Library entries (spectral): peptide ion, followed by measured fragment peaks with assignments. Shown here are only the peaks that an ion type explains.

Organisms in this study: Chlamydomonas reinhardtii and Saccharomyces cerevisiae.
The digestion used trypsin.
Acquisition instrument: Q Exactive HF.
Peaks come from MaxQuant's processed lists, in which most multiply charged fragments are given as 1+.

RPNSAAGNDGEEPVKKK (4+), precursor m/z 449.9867
129.103 100 y1-H2O
130.086 24 y1-NH3
147.113 33 y1
254.161 23 b2
275.208 19 y2
325.225 13 int(PVK)
368.203 13 b3
416.144 16 int(NDGE)
427.241 19 a4
437.225 36 b4-H2O
455.239 74 b4
457.769 12 y8++
498.278 24 a5
526.273 82 b5
569.316 16 a6
592.306 15 y11-NH3++
597.312 21 b6
599.425 51 y5
654.331 18 b7
1029.554 20 y9
1200.615 39 y11
1271.658 28 y12
Conf.: 0.99